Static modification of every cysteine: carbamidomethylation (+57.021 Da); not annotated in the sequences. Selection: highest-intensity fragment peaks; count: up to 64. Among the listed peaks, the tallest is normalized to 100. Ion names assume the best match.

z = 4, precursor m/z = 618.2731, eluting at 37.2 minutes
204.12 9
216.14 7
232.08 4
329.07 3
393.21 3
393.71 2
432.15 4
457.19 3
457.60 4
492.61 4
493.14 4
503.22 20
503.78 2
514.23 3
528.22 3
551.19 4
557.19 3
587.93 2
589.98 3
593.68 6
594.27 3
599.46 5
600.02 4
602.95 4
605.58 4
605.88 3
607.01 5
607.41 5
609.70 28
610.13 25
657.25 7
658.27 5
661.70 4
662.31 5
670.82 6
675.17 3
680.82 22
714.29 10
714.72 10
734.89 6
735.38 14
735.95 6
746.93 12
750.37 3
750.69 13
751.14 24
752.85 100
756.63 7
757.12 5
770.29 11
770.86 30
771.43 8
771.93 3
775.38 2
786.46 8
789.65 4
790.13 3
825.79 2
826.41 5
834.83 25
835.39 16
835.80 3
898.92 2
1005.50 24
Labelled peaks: y2 204.12; b2 216.14; b4 432.15; b6-H2O 528.22; b7-H2O 657.25; b7 675.17; y19^3 714.29; y12^2 734.89; y13^2 770.86; y14^2 834.83
Peptide matches:
1. NTDTGGEQQAEYEEVKDEKDGK	near certain
Molecular formula: C100H156N28O45 | Theoretical neutral mass: 2469.0779 Da | Cleavages seen: 8 of 21 | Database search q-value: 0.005

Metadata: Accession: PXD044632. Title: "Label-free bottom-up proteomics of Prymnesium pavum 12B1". Organism: Prymnesium parvum. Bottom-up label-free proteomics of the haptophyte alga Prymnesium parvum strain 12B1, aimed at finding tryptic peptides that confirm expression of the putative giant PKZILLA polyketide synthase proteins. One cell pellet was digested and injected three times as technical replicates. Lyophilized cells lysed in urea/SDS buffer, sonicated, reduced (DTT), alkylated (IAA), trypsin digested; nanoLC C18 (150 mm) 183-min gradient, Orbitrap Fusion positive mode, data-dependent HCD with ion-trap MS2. Protease: trypsin. Run on Orbitrap Fusion, fragmented with CID. Fragment m/z values are accurate only to about 0.5.